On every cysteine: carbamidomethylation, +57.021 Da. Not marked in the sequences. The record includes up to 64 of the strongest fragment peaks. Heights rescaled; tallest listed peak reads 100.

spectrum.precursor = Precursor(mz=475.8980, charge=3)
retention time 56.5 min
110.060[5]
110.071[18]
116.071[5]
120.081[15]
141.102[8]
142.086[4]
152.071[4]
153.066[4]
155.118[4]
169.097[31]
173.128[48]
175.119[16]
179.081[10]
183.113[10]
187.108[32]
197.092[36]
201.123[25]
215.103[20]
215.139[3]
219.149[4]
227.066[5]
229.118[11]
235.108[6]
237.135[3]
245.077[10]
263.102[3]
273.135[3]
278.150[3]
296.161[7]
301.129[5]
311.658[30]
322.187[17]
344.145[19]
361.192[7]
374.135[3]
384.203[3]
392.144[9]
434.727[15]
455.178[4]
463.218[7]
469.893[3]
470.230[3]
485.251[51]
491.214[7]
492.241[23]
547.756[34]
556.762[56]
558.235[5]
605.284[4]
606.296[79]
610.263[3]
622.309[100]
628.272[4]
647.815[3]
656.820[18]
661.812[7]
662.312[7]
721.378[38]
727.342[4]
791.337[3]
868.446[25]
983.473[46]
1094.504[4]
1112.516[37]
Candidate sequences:
- [Acetyl]-ATVEDFVHYFR	probable, 90%
Mods: acetylation on the N-terminus; Molecular formula: C67H92N16O19; Calculated monoisotopic mass: 1424.6725 Da; Precursor error: -0.2 ppm; Matched intensity: 88%; Bond coverage: 10 of 10; Source protein: Condensin complex subunit dpy-26 (dpy-26, G5EGE9); Position in protein: 785-795
Interpreted peaks: y1 at 175.119 | y2 at 322.187 | y3 at 485.251 | y4 at 622.309 | y4(2+) at 311.658 | y5 at 721.378 | y5(2+) at 361.192 | y6 at 868.446 | y6(2+) at 434.727 | y7 at 983.473 | y7(2+) at 492.241 | y8 at 1112.516 | y8(2+) at 556.762 | y9(2+) at 606.296 | y10(2+) at 656.820 | b2 at 215.103 | b5 at 558.235 | y4-NH3 at 605.284 | y8-H2O at 1094.504 | y8-H2O(2+) at 547.756 | y10-H2O(2+) at 647.815 | b2-H2O at 197.092 | b3-H2O at 296.161 | a2 at 187.108 | p-H2O(3+) at 469.893 | int(TV-CO) at 173.128 | int(TV-H2O) at 183.113 | int(TV) at 201.123 | int(ED-H2O) at 227.066 | int(VE) at 229.118 | int(DF-CO) at 235.108 | int(VH) at 237.135 | int(ED) at 245.077 | int(DF) at 263.102 | int(HY-CO) at 273.135 | int(HY) at 301.129 | int(VED) at 344.145 | int(EDF-H2O) at 374.135 | int(FVH) at 384.203 | int(EDF) at 392.144 | int(VEDF) at 491.214 | immonium H at 110.071 | immonium F at 120.081 | p-H2O(3+)+i at 470.230

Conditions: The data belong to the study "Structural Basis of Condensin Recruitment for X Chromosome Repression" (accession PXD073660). The specimen is from Caenorhabditis elegans. Sample conditions: treatment: BS3 cross-linking; dose: 0.5 mM BS3; extract: in-gel trypsin digest of cross-linked bands. Digestion enzyme: trypsin. The peptides were measured on Orbitrap Ascend.